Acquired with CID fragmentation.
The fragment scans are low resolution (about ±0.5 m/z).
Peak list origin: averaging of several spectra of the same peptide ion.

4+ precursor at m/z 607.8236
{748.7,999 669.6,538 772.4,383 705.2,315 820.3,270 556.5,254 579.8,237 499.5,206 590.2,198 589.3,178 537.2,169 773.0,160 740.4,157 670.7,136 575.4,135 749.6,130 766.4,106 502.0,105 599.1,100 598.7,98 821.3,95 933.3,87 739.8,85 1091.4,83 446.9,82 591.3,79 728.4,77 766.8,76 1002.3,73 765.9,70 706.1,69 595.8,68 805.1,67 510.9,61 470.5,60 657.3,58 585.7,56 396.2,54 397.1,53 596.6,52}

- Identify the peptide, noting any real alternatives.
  {"LPCVEDYLSAILNRLCVLHEK": 0.99}

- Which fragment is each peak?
  446.9 -> y11+++, 470.5 -> y12+++, 499.5 -> y13+++ or y8++, 537.2 -> y14+++ or b10-H2O++, 556.5 -> y9++, 657.3 -> b6, 669.6 -> y11++, 705.2 -> y12++, 728.4 -> y6, 748.7 -> y13++, 772.4 -> y20+++, 805.1 -> y14++, 820.3 -> b7, 821.3 -> b7 isotope, 933.3 -> b8, 1002.3 -> b9-H2O, 1091.4 -> b10

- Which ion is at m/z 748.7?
  What appears at m/z 748.7 is y13++, namely the last 13 residues (SAILNRLCVLHEK), charge 2+.

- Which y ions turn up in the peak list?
  y6, y9, y11, y12, y13, y14 and y20.

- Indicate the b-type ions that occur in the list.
  b6, b7, b8 and b10.